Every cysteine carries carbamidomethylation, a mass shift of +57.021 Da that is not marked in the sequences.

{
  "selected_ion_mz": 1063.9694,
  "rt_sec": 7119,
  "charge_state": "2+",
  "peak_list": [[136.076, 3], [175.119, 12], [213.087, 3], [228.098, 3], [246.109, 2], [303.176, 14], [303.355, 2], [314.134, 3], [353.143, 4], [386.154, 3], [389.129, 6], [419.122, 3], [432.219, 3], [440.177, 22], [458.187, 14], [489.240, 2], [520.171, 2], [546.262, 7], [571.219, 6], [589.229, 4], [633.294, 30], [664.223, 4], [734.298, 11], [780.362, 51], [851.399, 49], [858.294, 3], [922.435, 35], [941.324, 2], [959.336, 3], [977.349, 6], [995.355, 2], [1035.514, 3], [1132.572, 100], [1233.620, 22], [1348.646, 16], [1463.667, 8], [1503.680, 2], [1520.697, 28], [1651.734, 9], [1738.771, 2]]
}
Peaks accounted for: {"y1": 175.119, "y2": 303.176, "y3": 432.219, "y4": 546.262, "y5": 633.294, "y6": 780.362, "y7": 851.399, "y8": 922.435, "y9": 1035.514, "y10": 1132.572, "y11": 1233.620, "y12": 1348.646, "y13": 1463.667, "y14": 1520.697, "y15": 1651.734, "y16": 1738.771, "b10": 995.355, "y14-NH3": 1503.680, "b2-H2O": 213.087, "b3-H2O": 314.134, "b5-H2O": 458.187, "b6-H2O": 589.229, "b10-H2O": 977.349, "internal TGS-H2O": 228.098, "internal TGS": 246.109, "internal GDDT": 389.129, "internal MGDD": 419.122}
First choice: ETTGSMGDDTPIAAFSNEQR
Certainty: 50%
Other candidates: ETTGSMGDDTPLAAFSNEQR (50%)
Mass alone cannot separate the I and L versions.
Measured neutral mass: 2125.924 Da

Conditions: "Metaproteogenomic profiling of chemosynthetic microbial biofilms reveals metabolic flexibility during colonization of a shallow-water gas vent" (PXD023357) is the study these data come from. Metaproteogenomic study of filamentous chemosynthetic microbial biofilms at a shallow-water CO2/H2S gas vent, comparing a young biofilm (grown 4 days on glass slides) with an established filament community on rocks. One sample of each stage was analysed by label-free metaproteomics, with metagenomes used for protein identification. Conditions of this sample: organism: microbial mat metagenome (Epsilon- and Gammaproteobacteria); material: filamentous microbial biofilm; setting: shallow-water marine gas vent, about 3 m depth; extract: total protein, Laemmli buffer and urea, in-gel trypsin digest; method: label-free nanoLC-MS/MS, C18, Q Exactive HF, data-dependent acquisition. Protease: trypsin.